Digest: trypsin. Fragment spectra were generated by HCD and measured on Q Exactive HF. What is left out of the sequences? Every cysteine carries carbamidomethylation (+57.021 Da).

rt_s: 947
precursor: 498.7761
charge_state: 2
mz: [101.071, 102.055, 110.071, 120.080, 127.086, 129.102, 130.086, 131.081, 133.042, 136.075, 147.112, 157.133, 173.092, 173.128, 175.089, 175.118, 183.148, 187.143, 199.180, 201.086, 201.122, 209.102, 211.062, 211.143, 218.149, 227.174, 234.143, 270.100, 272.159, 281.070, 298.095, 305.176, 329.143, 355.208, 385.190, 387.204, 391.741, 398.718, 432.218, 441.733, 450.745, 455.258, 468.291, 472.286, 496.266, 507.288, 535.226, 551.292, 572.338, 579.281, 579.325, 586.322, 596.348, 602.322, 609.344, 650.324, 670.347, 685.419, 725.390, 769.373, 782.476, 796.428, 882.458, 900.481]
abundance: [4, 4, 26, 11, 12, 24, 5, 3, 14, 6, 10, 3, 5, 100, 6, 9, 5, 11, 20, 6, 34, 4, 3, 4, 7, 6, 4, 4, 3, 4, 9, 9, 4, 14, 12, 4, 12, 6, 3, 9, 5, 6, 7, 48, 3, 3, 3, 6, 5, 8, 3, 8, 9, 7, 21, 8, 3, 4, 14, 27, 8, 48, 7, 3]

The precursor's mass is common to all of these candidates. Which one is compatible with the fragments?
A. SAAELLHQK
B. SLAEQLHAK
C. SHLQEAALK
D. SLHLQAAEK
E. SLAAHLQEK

It's B: SLAEQLHAK. Matched b and y fragment ions: 2 for A, 11 for B, 2 for C, 6 for D and 7 for E.

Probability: 0.99
Assigned peaks: {"Q immonium": 101.071, "E immonium": 102.055, "H immonium": 110.071, "y1-H2O": 129.102, "y1-NH3": 130.086, "y1": 147.112, "internal AE-CO": 173.092, "a2": 173.128, "internal AE": 201.086, "b2": 201.122, "internal HA": 209.102, "y2": 218.149, "b3": 272.159, "internal AEQ": 329.143, "y3": 355.208, "y7++": 398.718, "y8++": 455.258, "y4": 468.291, "y5-NH3": 579.325, "y5": 596.348, "y6": 725.390, "y7": 796.428}